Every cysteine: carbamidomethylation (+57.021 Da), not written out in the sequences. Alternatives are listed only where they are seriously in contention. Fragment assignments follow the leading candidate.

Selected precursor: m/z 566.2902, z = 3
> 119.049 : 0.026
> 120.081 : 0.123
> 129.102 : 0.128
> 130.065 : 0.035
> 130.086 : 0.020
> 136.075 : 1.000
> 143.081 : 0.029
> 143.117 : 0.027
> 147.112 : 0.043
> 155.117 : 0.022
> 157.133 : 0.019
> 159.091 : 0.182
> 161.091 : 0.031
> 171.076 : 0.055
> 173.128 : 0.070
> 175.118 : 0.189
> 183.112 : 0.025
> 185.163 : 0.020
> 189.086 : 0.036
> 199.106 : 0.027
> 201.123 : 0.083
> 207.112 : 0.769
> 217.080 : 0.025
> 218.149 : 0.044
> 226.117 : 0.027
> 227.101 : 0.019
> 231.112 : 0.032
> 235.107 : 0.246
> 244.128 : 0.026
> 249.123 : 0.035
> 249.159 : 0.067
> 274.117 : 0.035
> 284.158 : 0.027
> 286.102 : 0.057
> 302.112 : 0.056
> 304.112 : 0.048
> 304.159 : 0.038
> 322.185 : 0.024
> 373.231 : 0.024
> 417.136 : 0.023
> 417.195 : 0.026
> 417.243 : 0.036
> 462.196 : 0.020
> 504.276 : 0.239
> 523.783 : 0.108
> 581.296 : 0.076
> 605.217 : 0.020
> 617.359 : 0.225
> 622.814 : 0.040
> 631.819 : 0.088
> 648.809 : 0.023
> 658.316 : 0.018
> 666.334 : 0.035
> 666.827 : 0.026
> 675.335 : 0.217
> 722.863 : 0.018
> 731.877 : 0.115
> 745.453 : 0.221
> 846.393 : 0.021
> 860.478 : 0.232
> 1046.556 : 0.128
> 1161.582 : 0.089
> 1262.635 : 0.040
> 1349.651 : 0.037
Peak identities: 175.118 -> y_1 +R, 304.159 -> y_2 +E, 417.243 -> y_3 +I, 504.276 -> y_4 +S, 617.359 -> y_5 +L, 745.453 -> y_6 +K, 373.231 -> y_6++, 860.478 -> y_7 +D, 1046.556 -> y_8 +W, 523.783 -> y_8++, 1161.582 -> y_9 +D, 581.296 -> y_9++, 1262.635 -> y_10 +T, 631.819 -> y_10++, 1349.651 -> y_11 +S, 675.335 -> y_11++, 731.877 -> y_12++ +L, 235.107 -> b_2 +AY, 244.128 -> y_4-NH3++, 622.814 -> y_10-H2O++, 666.334 -> y_11-H2O++, 666.827 -> y_11-NH3++, 207.112 -> a_2, 161.091 -> internal ST-CO, 171.076 -> internal ST-H2O, 173.128 -> internal LS-CO, 183.112 -> internal LS-H2O, 189.086 -> internal ST, 201.123 -> internal LS, 217.080 -> internal TD, 274.117 -> internal DW-CO, 286.102 -> internal STD-H2O, 302.112 -> internal DW, 304.112 -> internal STD, 417.136 -> internal DWD, 417.195 -> internal LSTD, 136.075 -> immonium Y, 159.091 -> immonium W
Ranking:
1. AYLSTDWDKLSIER (confidence 0.99)
Elemental formula: C76H117N19O25; Share of listed intensity explained: 84%; Cleavages seen: 12 of 13; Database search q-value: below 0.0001; Protein: Ribosomal protein/NADH dehydrogenase domain-containing protein (PHATRDRAFT_44596, B7FUM1); Protein positions: 98-111; Organism: Phaeodactylum tricornutum; Order taken from the database: A1-Y2

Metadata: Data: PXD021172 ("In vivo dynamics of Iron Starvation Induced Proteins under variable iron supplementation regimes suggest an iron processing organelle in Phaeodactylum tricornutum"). The material is from Phaeodactylum tricornutum. The sample: material: cells. Enzymatic digestion was performed using trypsin. Run on Q Exactive Plus.